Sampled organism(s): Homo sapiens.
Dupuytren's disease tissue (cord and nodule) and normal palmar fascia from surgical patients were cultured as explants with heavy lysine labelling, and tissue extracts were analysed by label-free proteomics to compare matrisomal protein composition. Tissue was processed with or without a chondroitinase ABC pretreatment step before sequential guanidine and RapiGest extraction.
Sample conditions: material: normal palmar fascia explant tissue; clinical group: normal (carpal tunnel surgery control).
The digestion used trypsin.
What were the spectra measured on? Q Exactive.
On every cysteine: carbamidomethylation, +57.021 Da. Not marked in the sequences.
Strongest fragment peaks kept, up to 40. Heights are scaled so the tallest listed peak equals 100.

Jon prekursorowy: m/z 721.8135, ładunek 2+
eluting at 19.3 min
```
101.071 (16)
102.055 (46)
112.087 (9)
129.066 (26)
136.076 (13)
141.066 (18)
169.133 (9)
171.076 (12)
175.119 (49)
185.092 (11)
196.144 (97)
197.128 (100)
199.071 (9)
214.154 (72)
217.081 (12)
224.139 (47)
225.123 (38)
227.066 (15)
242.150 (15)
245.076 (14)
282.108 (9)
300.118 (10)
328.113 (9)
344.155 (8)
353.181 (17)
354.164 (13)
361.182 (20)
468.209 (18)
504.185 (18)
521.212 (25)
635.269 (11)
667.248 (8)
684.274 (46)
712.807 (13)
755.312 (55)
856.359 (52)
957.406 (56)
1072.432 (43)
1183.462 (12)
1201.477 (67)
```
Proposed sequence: QLEDTTAYCGER [99%]
Calculated monoisotopic mass: 1441.6144 Da
Precursor error: -1.3 ppm
Share of listed intensity explained: 73%
Organism: Homo sapiens
Measured neutral mass: 1441.612 Da
Peak identities:
101.071	a1
102.055	Imm-E
112.087	Imm-R-NH3
136.076	Imm-Y
175.119	y1
199.071	internal DT-H2O
214.154	a2
217.081	internal DT
224.139	b2-H2O
225.123	b2-NH3
227.066	internal ED-H2O
242.150	b2
245.076	internal ED
344.155	y3-NH3
353.181	b3-H2O
354.164	b3-NH3
361.182	y3
468.209	b4-H2O
504.185	y4-NH3
521.212	y4
667.248	y5-NH3
684.274	y5
712.807	precursor-H2O++
755.312	y6
856.359	y7
957.406	y8
1072.432	y9
1183.462	y10-H2O
1201.477	y10